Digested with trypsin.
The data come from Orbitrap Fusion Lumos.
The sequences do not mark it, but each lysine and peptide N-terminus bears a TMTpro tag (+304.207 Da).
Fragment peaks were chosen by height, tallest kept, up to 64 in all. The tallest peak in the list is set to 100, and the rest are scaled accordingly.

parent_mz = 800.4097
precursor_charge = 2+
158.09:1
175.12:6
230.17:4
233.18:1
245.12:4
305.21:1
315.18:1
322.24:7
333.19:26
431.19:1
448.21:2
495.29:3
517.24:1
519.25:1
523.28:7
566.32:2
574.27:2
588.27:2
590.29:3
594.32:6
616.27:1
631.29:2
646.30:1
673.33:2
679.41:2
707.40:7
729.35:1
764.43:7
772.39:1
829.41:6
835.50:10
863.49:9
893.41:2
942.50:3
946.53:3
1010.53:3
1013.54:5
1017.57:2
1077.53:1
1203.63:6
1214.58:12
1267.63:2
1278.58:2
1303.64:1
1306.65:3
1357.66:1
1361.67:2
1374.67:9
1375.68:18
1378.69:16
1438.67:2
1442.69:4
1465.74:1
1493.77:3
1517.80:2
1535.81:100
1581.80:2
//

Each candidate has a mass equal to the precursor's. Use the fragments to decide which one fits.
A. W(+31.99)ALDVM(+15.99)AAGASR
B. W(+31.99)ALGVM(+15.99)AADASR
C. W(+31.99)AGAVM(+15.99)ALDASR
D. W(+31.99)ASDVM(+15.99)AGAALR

(B)
Matched b and y ions stand at 8 for A, 14 for B, 7 for C and 4 for D.

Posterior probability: 90%
Peak annotations: y1-NH3 = 158.09, y1 = 175.12, y2-NH3 = 245.12, cleaved tag = 305.21, y3-H2O = 315.18, y3 = 333.19, y4-NH3 = 431.19, y4 = 448.21, a1 = 495.29, y5 = 519.25, b1 = 523.28, a2 = 566.32, y6 = 590.29, b2 = 594.32, y7-CH4SO = 673.33, a3 = 679.41, b3 = 707.40, b4 = 764.43, y8-CH4SO = 772.39, y9-CH4SO = 829.41, a5 = 835.50, b5 = 863.49, y9 = 893.41, y10-CH4SO = 942.50, b6-CH4SO = 946.53, b6 = 1010.53, y11-CH4SO = 1013.54, b7-CH4SO = 1017.57, y11 = 1077.53, b9-CH4SO = 1203.63, b9 = 1267.63